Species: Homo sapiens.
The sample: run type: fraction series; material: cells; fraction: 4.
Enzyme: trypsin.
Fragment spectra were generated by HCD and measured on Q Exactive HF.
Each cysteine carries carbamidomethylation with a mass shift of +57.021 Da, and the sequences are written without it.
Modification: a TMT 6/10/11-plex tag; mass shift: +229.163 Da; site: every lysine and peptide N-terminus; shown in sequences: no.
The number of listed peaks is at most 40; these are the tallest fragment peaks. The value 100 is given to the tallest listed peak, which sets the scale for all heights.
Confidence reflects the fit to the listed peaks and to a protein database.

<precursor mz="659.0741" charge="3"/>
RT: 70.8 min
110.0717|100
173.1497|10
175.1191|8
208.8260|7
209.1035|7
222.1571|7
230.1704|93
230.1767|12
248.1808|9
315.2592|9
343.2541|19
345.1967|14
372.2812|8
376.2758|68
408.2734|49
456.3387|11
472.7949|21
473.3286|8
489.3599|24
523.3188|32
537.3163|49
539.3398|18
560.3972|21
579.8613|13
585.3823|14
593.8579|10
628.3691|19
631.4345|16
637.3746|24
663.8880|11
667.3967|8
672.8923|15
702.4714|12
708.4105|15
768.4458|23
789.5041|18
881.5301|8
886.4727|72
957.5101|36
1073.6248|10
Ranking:
1. LKDEEISAAAIK (near certain, 99%)
Mods: only the fixed ones
Error: +1.8 ppm
Explained intensity: 54%
Taxon: Homo sapiens
Measured neutral mass: 1974.200 Da
Ion assignments: [(230.1704, "tag ion"), (315.2592, "a1"), (343.2541, "b1"), (376.2758, "y1"), (408.2734, "b3++"), (472.7949, "b4++"), (489.3599, "y2"), (537.3163, "b5++"), (560.3972, "y3"), (593.8579, "b6++"), (628.3691, "b7-H2O++"), (631.4345, "y4"), (637.3746, "b7++"), (663.8880, "b8-H2O++"), (672.8923, "b8++"), (702.4714, "y5"), (708.4105, "b9++"), (789.5041, "y6"), (1073.6248, "b5")]